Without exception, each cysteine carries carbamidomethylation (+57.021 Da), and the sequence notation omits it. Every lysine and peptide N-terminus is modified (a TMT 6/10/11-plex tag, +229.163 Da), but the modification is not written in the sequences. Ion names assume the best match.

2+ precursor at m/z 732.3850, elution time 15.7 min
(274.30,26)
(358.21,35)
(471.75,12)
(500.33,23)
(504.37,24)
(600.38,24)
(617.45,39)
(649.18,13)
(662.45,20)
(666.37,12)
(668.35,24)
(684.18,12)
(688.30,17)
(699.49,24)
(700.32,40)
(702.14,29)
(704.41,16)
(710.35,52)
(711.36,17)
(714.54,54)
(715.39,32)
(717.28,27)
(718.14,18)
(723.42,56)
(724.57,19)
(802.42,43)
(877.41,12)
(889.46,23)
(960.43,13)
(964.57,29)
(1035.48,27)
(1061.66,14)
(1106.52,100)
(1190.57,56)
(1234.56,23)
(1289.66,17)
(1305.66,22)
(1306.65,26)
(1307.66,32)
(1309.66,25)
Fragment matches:
m/z 1106.52: y11
m/z 723.42: parent-18^2+
m/z 1190.57: b10
m/z 802.42: b6
m/z 358.21: b1
m/z 964.57: y9
m/z 1035.48: y10
m/z 274.30: y2
m/z 504.37: y4
m/z 889.46: b7
m/z 500.33: b3
m/z 662.45: y6
m/z 1289.66: b11
m/z 1061.66: b9
m/z 960.43: b8
m/z 877.41: y8
Top hit: QAASSQSATEVR [very high]
Theoretical neutral mass: 1462.7579 Da
Precursor error: -1.7 ppm
Share of listed intensity explained: 46%
Cleavages seen: 10 of 11
From protein: Testis-expressed protein 9 (TEX9, Q8N6V9)
Species: Homo sapiens
Observed mass: 1462.755 Da
Residues the ladder does not order: S5-Q6

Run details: The sample was taken from Homo sapiens. The sample: fraction: 5. Digestion enzyme: trypsin. Tandem mass spectra were obtained on Orbitrap Fusion Lumos by means of CID fragmentation. The fragment scans are low resolution (about ±0.5 m/z).